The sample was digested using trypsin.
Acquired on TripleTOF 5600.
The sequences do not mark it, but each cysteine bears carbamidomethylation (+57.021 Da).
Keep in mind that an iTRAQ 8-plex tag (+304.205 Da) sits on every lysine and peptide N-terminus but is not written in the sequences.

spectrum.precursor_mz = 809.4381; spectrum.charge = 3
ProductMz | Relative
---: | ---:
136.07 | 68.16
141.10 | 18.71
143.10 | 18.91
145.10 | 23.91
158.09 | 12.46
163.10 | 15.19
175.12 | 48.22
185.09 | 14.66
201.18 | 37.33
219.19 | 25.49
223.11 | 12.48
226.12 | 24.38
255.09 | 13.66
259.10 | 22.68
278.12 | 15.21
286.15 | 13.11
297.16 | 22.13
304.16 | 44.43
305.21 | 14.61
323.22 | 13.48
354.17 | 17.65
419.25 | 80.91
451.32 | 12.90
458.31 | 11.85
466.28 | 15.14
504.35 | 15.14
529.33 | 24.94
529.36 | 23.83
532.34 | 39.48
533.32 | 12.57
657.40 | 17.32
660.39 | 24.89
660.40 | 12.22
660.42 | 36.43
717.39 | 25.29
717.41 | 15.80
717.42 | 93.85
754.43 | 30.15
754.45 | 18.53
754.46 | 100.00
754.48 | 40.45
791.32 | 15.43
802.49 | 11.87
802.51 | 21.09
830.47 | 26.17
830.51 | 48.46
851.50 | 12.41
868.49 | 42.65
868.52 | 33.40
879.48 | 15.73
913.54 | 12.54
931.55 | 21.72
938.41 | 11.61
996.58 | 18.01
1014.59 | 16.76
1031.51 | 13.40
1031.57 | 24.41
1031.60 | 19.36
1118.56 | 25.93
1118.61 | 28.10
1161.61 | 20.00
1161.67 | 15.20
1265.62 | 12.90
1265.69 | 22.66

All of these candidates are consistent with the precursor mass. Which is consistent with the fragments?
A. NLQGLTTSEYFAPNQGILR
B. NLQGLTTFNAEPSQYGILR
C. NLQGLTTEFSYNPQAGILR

It's C: NLQGLTTEFSYNPQAGILR.

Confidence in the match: high
Identified fragments:
136.07,imm. Y
158.09,y1-NH3
175.12,y1
226.12,PQ internal
278.12,YN internal
297.16,PQA internal
419.25,b1
458.31,y4
504.35,a2
532.34,b2
657.40,y6
660.40,b3
717.42,b4
754.46,y7
802.51,a5
830.51,b5
868.49,y8
913.54,b6-H2O
931.55,b6
1014.59,b7-H2O
1031.57,y9
1118.61,y10